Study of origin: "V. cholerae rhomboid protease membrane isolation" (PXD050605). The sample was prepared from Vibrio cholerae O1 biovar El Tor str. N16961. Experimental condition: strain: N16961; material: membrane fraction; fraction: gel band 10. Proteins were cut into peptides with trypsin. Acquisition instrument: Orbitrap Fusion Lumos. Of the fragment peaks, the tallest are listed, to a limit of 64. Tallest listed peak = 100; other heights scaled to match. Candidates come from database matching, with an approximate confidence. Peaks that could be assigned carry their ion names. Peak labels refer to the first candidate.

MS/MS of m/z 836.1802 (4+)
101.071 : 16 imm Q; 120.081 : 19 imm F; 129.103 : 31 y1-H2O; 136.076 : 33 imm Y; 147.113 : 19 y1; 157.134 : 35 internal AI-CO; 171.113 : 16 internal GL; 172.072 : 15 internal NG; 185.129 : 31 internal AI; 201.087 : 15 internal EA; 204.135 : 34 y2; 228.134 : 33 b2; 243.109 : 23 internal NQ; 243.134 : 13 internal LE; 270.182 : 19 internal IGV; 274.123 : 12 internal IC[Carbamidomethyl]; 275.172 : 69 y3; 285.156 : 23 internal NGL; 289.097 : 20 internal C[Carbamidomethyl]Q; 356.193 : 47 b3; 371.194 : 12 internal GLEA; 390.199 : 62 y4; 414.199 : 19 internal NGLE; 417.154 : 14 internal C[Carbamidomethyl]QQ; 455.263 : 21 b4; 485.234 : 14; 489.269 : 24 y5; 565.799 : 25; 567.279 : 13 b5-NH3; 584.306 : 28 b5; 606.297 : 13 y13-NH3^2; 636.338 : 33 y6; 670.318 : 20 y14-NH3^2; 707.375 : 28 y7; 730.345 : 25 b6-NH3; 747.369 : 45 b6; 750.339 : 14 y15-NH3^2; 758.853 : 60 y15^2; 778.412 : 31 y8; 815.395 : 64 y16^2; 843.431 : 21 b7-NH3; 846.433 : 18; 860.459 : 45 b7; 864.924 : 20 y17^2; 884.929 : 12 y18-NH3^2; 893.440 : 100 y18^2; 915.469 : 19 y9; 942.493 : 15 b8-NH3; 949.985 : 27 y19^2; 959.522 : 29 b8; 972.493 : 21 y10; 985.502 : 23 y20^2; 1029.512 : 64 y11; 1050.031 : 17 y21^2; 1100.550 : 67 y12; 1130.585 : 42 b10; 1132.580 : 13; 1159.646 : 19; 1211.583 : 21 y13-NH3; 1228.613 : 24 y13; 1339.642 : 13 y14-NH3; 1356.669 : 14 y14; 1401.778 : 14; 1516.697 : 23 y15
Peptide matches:
1. INQVEYLVNGLEAIGVIC[Carbamidomethyl]QQAGGHAAFVDAGK (almost certain, 99%)
Source protein: Tryptophanase (tnaA, Q9KN05)
Taxon: Vibrio cholerae
Residues whose order the peaks leave open: I1-N2, N9-G10